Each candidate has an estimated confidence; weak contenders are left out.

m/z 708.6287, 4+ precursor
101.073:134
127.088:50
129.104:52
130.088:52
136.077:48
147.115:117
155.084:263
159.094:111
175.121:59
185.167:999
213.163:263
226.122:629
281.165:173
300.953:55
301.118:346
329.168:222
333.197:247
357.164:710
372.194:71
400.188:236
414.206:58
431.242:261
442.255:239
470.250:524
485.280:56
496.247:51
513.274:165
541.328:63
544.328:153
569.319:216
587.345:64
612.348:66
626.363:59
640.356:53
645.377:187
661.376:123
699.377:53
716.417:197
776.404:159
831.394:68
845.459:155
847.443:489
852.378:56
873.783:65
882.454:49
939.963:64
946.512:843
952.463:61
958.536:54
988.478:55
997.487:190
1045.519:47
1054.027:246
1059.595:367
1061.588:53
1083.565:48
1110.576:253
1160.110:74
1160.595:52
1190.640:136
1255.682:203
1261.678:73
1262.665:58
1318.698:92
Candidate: VIGDQVLIDDYAHHPAEIEATINAAR 90%
Modifications: none | Chemical formula: C124H195N35O41 | Precursor error: +21.4 ppm | Explained intensity: 40% | Bonds covered: 13 of 25 | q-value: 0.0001 | From protein: UDP-N-acetylmuramate--L-alanine ligase (murC, A0A1D2KZZ0) | Residues: 303-328 | Species: Brochothrix thermosphacta | Residues whose order the peaks leave open: V1-I2, G3-Q5, Y11-H14, P15-I18, N23-A25
Matched peaks:
immonium Q 101.073
immonium Y 136.077
y1 175.121
a2 185.167
b2 213.163
internal GDQ 301.118
internal GDQV 400.188
internal IGDQ 414.206
y4 431.242
a5 485.280
b5-NH3 496.247
b5 513.274
y5 544.328
b6 612.348
y6 645.377
y7 716.417
y8 845.459
y24³⁺ 873.783
y16²⁺ 882.454
y18-H2O²⁺ 988.478
y18²⁺ 997.487
y19-NH3²⁺ 1045.519
y19²⁺ 1054.027
y20²⁺ 1110.576
y21²⁺ 1160.110
y12 1255.682

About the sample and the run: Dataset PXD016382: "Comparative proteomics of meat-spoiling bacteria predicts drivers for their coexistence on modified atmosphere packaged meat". The sample: material: bacterial cells; medium: meat simulation medium; time: exponential growth phase. Digestion protease: trypsin. Fragmentation: HCD; instrument: Q Exactive HF-X.